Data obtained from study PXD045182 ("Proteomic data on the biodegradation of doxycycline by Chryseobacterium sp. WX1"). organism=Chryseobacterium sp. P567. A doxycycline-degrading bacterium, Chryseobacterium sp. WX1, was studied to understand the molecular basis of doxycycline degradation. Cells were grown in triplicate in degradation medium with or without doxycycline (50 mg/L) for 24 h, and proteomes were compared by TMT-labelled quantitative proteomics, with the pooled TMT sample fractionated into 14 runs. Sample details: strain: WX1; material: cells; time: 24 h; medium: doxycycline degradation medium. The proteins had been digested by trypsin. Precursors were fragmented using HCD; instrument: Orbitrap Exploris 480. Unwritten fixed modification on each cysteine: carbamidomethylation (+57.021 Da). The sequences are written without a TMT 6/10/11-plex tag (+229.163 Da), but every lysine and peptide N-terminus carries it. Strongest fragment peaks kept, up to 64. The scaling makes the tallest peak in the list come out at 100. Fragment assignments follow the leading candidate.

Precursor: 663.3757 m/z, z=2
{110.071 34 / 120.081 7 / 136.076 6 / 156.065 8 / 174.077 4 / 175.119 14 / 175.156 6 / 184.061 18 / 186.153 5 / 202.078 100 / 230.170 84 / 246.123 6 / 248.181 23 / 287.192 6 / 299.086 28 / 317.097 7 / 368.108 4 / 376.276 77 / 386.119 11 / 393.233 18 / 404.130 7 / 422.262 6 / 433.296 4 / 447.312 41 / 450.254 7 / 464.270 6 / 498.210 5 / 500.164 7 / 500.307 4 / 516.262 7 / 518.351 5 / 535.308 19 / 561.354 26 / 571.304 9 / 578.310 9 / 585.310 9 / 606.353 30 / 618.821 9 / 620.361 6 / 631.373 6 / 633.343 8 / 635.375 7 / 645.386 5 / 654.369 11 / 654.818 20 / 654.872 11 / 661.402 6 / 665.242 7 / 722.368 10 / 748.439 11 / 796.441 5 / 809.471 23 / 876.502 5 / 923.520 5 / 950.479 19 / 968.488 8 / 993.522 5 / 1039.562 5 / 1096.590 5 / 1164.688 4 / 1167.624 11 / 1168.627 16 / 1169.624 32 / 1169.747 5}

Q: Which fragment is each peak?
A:
  376.276 y1 +K
  748.439 y5
  876.502 y6 +Q
  1039.562 y7 +Y
  287.192 b1 +G
  450.254 b2 +Y
  578.310 b3 +Q
  722.368 b5 +GS
  950.479 b7 +LD
  422.262 a2
  654.369 p-18^2
  136.076 immonium Y
  230.170 tag ion
  654.872 p-18^2 isotope

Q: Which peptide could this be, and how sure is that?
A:
1) GYQGSLDK | 0.95

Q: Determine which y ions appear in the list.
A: y1, y5, y6 and y7.

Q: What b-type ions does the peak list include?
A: b1, b2, b3, b5 and b7.

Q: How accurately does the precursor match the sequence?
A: The m/z should be 663.3769 in theory, so the error is -1.8 ppm.